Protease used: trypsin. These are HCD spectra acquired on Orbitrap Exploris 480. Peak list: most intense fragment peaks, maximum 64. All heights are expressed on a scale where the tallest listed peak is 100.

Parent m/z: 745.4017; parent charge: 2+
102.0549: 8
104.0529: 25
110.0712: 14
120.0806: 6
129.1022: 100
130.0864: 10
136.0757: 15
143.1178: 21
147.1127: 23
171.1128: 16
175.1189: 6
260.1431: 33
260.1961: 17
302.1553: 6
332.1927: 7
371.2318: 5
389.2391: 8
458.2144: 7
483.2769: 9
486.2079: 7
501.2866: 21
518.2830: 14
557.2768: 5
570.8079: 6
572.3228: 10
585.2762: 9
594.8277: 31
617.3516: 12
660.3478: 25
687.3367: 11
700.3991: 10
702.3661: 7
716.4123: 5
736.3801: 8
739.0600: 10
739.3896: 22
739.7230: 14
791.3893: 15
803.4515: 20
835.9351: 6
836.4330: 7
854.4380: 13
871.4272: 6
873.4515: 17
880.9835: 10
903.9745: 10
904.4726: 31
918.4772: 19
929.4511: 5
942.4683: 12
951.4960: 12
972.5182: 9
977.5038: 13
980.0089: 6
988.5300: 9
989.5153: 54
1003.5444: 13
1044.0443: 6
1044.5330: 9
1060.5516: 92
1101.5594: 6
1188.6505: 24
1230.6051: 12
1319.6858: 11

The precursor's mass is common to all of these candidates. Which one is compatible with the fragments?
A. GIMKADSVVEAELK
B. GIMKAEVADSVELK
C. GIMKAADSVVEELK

Answer C: GIMKAADSVVEELK.

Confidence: 0.99
Peak annotations:
102.0549 imm(E)
104.0529 imm(M)
129.1022 y1-H2O
130.0864 y1-NH3
143.1178 a2
147.1127 y1
171.1128 b2
260.1431 int. MK
260.1961 y2
302.1553 b3
371.2318 y3-H2O
389.2391 y3
483.2769 b5-H2O
501.2866 b5
518.2830 y4
572.3228 b6
594.8277 y11(2+)
617.3516 y5
660.3478 y12(2+)
716.4123 y6
803.4515 y7
873.4515 b9
918.4772 y8
972.5182 b10
989.5153 y9
1060.5516 y10
1101.5594 b11
1188.6505 y11
1230.6051 b12
1319.6858 y12